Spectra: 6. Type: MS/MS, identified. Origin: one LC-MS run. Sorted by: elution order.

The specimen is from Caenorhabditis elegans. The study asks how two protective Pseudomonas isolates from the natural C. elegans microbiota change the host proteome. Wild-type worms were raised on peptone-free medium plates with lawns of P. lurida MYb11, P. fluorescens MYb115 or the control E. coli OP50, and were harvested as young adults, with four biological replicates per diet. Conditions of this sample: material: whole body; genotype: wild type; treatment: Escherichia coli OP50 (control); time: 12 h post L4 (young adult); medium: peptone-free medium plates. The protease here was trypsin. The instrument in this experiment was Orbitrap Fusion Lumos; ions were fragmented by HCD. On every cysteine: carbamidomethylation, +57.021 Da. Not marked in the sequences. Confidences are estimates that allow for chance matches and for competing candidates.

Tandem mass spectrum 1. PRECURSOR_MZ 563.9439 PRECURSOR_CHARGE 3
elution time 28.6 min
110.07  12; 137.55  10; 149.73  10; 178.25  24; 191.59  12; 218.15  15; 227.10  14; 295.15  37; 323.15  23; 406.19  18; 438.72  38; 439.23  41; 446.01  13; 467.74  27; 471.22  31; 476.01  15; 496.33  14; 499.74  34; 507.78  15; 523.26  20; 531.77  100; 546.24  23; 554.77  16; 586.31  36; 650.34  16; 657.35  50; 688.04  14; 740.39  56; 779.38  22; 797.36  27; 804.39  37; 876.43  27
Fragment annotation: y2 +AK at 218.15, y6 at 650.34, y7 +E at 779.38, y8 +P at 876.43, y8²⁺ at 438.72, b7-NH3 at 797.36, y8²⁺ 13C at 439.23
What it could be:
1. QEVKEEAPETTTEAK (prob. 90%)
Theoretical neutral mass: 1688.8105 Da
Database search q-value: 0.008
Order not shown by the fragments: Q1-A7, T10-E13, A14-K15
Probably co-isolated: GAGHM[+15.9949]APQWR [z=2] - b4 at 323.15, y4 at 586.31, y5 at 657.35, y6 at 804.39

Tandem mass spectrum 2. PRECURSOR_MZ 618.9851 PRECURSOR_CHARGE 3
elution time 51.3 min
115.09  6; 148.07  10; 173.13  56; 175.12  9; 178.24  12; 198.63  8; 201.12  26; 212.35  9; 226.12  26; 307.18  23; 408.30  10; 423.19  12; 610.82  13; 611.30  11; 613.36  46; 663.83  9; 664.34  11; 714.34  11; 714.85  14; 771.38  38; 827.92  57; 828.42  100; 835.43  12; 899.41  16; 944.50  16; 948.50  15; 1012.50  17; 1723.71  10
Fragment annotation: y1 +R at 175.12, y5 at 613.36, y5²⁺ at 307.18, y12²⁺ at 663.83, y13²⁺ +T at 714.34, y14²⁺ +N at 771.38, y15²⁺ +L at 827.92, b2 +TV at 201.12, a2 at 173.13, y13²⁺ 13C at 714.85
What it could be:
1. TVLNTQQAAEADPANRR (prob. 90%)
Theoretical neutral mass: 1853.9344 Da
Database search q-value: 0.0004
Order not shown by the fragments: T1-V2, Q6-D12, P13-R16

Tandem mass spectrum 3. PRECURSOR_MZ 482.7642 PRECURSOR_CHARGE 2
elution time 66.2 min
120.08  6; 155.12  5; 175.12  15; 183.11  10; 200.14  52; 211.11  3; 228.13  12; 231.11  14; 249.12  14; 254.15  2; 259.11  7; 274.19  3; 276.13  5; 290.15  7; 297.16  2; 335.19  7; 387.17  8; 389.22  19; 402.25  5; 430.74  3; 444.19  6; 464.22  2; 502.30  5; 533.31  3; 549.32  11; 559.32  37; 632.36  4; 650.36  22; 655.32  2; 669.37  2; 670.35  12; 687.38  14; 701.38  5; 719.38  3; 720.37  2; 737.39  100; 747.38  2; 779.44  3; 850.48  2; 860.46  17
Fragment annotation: y1 +R at 175.12, y2 +V at 274.19, y3 +Q at 402.25, y4 +F at 549.32, y5 +T at 650.36, y6 +S at 737.39, y7 +L at 850.48, b2 +NL at 228.13, y6-H2O at 719.38, y6-NH3 at 720.37, b2-NH3 at 211.11, b3-H2O at 297.16, a2 at 200.14, internal TF-H2O at 231.11, internal TF at 249.12, internal FQ at 276.13, internal STFQ at 464.22, imm. F at 120.08
What it could be:
1. NLSTFQVR (prob. 99%)
Theoretical neutral mass: 963.5138 Da
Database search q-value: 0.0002
Order not shown by the fragments: none

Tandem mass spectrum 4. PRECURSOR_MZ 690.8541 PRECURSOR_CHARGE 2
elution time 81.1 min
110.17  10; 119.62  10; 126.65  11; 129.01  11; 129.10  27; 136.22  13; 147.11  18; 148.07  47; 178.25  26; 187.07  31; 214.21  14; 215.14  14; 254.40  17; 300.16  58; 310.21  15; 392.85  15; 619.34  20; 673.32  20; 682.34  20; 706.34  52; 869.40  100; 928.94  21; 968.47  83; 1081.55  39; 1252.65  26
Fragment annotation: y1 +K at 147.11, y7 at 706.34, y8 +Y at 869.40, y9 +V at 968.47, y10 +L at 1081.55, b2 +EG at 187.07, b3 +I at 300.16, y1-H2O at 129.10, parent-NH3²⁺ at 682.34
What it could be:
1. EGILVYGETSQGK (prob. 99%)
Theoretical neutral mass: 1379.6933 Da
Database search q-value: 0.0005
Order not shown by the fragments: E1-G2, G7-G12

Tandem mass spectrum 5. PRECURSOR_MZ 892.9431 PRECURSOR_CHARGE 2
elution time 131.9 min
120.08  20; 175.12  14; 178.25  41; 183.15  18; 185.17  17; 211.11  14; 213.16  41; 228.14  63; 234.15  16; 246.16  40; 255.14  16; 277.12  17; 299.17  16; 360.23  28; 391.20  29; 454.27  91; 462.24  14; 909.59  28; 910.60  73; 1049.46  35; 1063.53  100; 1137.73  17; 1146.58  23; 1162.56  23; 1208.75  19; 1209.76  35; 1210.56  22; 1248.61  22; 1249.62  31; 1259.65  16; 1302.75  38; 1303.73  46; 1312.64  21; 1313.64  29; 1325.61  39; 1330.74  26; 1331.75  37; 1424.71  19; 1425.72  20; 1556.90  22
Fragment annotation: y2 +SK at 234.15, y9 at 1063.53, y10 +M[+15.9949] at 1210.56, b2 +VQ at 228.14, b3 +Y at 391.20, b4 +A at 462.24, y10-CH4SO at 1146.58, b2-NH3 at 211.11, imm. F at 120.08
What it could be:
1. VQYAIM[+15.9949]PFDIDEISK (prob. 90%)
Theoretical neutral mass: 1783.8702 Da
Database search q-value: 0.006
Order not shown by the fragments: V1-Q2, P7-I13, S14-K15

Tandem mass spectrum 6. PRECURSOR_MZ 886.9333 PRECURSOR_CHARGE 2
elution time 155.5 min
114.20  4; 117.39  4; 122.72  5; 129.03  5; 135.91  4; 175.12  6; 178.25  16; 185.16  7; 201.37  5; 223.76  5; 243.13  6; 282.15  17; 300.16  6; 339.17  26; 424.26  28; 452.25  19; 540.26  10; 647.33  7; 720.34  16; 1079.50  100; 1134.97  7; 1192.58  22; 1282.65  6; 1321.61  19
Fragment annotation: y1 +R at 175.12, y6 at 720.34, y9 +PFD at 1079.50, y10 +L at 1192.58, b3 +[-17.0265]-QVA at 282.15, b4 +G at 339.17, b5 +I at 452.25, a5 at 424.26, internal IE at 243.13, internal GIE at 300.16
What it could be:
1. [-17.0265]-QVAGIELPFDTCNVAR (prob. 90%)
Theoretical neutral mass: 1771.8563 Da
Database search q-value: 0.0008
Order not shown by the fragments: Q1-A3, P8-D10, T11-A15